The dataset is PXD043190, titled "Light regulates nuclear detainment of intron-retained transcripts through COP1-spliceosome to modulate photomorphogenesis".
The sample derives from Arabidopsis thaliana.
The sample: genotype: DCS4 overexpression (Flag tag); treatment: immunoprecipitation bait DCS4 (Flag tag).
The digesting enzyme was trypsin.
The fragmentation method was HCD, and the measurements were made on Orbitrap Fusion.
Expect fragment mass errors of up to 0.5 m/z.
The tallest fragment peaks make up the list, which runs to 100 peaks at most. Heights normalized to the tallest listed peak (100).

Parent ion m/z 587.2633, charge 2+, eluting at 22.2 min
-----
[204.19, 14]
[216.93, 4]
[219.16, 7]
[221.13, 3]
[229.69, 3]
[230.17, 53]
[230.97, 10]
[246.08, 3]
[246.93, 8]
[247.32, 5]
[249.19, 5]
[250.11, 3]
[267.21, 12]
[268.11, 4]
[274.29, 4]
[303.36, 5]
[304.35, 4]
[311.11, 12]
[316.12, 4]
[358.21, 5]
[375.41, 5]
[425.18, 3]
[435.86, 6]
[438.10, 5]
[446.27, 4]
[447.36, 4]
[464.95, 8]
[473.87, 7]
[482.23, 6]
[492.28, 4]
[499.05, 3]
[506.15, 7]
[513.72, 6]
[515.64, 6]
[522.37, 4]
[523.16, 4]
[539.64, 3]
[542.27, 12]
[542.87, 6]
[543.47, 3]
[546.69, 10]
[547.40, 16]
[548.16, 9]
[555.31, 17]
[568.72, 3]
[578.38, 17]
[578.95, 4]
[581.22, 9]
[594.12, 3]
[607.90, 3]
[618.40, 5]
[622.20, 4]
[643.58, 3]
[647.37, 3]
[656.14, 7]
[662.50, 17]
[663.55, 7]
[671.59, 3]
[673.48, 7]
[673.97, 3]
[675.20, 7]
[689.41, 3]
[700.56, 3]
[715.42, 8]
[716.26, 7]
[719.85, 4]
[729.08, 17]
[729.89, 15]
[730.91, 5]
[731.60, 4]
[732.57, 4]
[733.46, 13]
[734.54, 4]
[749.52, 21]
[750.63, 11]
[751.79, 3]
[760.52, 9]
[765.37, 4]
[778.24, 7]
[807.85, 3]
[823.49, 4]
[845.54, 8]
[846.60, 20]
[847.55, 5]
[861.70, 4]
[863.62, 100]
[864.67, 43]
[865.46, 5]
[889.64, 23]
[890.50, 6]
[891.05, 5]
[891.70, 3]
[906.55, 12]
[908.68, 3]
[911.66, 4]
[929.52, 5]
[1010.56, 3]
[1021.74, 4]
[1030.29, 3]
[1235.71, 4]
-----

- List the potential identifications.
  YM(+15.99)NSDTATVR
Confidence: 99%

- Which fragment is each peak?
  274.29 -> y2+, 311.11 -> b2+, 425.18 -> b3+, 547.40 -> y5+, 578.38 -> p-H2O++, 662.50 -> y6+, 663.55 -> y6+ iso1, 749.52 -> y7+, 750.63 -> y7+ iso1, 845.54 -> y8-H2O+, 846.60 -> y8-NH3+, 847.55 -> y8-NH3+ iso1, 863.62 -> y8+, 864.67 -> y8+ iso1, 1010.56 -> y9+

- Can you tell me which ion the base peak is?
  At m/z 863.62: y8+, corresponding to the last 8 residues (NSDTATVR), charge 1+.

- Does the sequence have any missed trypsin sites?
  Missed sites: 0.

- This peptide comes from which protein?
  Probable xyloglucan endotransglucosylase/hydrolase protein 6 (XTH6, Q8LF99), residues 99 to 108; the same sequence is also encoded elsewhere (other genes: 3).